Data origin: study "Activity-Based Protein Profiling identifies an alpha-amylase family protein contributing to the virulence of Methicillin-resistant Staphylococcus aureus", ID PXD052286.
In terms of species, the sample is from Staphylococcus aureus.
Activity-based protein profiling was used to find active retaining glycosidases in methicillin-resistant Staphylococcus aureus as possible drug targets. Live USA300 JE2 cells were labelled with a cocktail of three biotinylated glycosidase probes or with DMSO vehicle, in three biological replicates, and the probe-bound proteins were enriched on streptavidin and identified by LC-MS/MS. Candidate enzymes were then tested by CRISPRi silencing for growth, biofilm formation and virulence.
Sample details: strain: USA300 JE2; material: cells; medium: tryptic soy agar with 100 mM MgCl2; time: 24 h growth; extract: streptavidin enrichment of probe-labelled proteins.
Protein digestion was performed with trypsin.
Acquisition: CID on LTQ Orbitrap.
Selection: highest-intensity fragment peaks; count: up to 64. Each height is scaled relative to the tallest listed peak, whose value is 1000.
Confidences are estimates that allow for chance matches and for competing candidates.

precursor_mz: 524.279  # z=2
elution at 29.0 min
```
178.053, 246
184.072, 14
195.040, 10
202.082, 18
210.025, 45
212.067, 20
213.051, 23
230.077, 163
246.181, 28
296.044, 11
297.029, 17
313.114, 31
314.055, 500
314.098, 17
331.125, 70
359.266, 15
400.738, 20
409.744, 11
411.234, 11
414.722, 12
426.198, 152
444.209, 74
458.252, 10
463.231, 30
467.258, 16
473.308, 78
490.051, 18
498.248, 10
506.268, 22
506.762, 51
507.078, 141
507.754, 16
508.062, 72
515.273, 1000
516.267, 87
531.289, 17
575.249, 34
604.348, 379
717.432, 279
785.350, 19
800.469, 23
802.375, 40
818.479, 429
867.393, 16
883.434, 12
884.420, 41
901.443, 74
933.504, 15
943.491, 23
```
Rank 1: NDTIMNIVK, 99%
Modifications: none; Bond coverage: 8 of 8; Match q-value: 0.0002; Neutral mass: 1046.543 Da
Peak assignments: 202.08: a2, 212.07: b2-H2O, 213.05: b2-NH3, 230.08: b2, 246.18: y2, 313.11: b3-H2O, 314.10: b3-NH3, 331.13: b3, 359.27: y3, 400.74: y7-H2O++, 409.74: y7++, 426.20: b4-H2O, 444.21: b4, 458.25: y8-H2O++, 467.26: y8++, 473.31: y4, 515.27: parent-H2O++, 575.25: b5, 604.35: y5, 717.43: y6, 785.35: b7-NH3, 800.47: y7-H2O, 802.38: b7, 818.48: y7, 883.43: b8-H2O, 884.42: b8-NH3, 901.44: b8, 933.50: y8